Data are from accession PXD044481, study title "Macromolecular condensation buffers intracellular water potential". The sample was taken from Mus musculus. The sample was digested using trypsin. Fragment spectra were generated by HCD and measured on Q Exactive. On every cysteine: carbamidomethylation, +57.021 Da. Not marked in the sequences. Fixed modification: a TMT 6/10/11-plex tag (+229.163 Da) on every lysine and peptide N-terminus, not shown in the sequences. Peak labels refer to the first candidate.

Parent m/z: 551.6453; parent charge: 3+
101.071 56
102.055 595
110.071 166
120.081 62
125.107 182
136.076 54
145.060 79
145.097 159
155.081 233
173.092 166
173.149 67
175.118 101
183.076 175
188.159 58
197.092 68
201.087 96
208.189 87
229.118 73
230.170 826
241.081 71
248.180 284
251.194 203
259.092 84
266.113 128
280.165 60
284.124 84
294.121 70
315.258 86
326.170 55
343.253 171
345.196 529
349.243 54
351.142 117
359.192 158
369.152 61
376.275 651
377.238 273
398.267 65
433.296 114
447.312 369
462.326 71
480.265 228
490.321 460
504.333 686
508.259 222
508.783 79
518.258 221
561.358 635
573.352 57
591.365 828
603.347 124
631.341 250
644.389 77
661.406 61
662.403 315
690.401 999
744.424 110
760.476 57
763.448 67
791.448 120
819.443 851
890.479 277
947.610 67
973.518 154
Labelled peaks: 102.055 [immonium E], 120.081 [immonium F], 145.060 [internal-SG], 145.097 [internal-AT-CO], 155.081 [internal-AT-H2O], 173.092 [internal-AT], 183.076 [internal-AE-H2O], 201.087 [internal-AE], 230.170 [whole tag], 241.081 [internal-EE-H2O], 259.092 [internal-EE], 349.243 [a1+], 376.275 [y1+], 377.238 [b1+], 447.312 [y2+], 462.326 [a2+], 490.321 [b2+], 504.333 [y3+], 561.358 [b3+], 573.352 [y4-H2O+], 591.365 [y4+], 644.389 [y5-H2O+], 662.403 [y5+], 690.401 [b4+], 763.448 [y6+], 791.448 [a5+], 819.443 [b5+], 890.479 [b6+], 973.518 [b7-H2O+]
Likeliest peptide: FIAEEATASGAK 99%
Mass error: -2.8 ppm | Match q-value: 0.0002 | Stretches of unproven order: none